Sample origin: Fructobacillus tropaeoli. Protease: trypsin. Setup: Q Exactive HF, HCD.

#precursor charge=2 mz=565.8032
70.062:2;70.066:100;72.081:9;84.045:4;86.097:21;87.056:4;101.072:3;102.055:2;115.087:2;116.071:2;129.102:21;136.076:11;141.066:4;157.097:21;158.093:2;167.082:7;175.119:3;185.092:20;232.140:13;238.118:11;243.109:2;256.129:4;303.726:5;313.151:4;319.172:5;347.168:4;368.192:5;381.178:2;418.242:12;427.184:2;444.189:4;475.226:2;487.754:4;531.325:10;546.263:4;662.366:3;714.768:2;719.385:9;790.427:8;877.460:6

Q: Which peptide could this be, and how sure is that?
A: GVPSAGMIVSGR (0.99)

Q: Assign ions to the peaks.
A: y(1) (175.119) | y(2) (232.140) | y(3) (319.172) | y(4) (418.242) | y(5) (531.325) | y(6) (662.366) | y(7) (719.385) | y(8) (790.427) | y(9) (877.460) | y(10)++ (487.754) | b(2) (157.097) | y(1)-NH3 (158.093) | a(2) (129.102) | PS-H2O internal (167.082) | PS internal (185.092) | PSA-H2O internal (238.118) | PSA internal (256.129) | PSAG internal (313.151) | PSAGM internal (444.189) | P immonium (70.066) | V immonium (72.081) | L/I immonium (86.097)

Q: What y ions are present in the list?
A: y1, y2, y3, y4, y5, y6, y7, y8, y9 and y10.

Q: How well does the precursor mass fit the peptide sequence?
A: The theoretical value, m/z 565.8030, yields a relative error of +0.4 ppm.

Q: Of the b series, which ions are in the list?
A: b2.

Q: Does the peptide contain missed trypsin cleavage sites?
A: None.